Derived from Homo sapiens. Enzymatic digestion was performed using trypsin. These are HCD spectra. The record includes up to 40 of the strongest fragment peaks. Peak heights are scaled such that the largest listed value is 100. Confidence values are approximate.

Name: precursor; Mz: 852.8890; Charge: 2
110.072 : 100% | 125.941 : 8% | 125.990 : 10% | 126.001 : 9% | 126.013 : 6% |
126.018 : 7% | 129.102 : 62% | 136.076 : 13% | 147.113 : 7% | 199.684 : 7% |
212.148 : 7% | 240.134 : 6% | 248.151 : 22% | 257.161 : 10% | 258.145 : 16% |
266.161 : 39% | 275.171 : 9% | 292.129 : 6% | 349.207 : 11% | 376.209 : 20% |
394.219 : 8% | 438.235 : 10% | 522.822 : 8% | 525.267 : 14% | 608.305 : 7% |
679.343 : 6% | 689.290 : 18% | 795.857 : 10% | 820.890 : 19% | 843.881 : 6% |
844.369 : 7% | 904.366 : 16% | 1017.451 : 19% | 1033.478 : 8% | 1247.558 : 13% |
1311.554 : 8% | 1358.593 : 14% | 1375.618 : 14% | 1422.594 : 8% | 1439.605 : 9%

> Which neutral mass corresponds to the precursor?
It comes to 1703.763 Da, via (m/z − 1.00728) × 2.

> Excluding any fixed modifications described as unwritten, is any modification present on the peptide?
Yes (oxidation on M9).

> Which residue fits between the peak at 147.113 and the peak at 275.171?
The two peaks differ by 128.058; this matches glutamine (Q), residue mass 128.059.

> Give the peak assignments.
147.113,y1
275.171,y2
438.235,y3
525.267,y4
1311.554,y10
1439.605,y11
266.161,b2
394.219,b3
1033.478,b8
129.102,y1-18
257.161,y2-18
258.145,y2-17
608.305,y5-64
679.343,y6-64
1247.558,y10-64
1375.618,y11-64
1422.594,y11-17
248.151,b2-18
376.209,b3-18
820.890,precursor-64(2+)
843.881,precursor-18(2+)
844.369,precursor-17(2+)
292.129,int QY
110.072,immonium H
136.076,immonium Y

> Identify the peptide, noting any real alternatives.
HKQYEEFAM(ox)SYQK
Conf.: 0.99
Other possibilities: -

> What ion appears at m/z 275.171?
m/z 275.171 is due to y2, that is, the last 2 residues (QK), charge 1+.

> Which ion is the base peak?
Peak m/z 110.072 -> immonium H: the immonium ion of histidine.

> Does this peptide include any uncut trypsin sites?
Yes, 1; the enzyme did not cut after K2.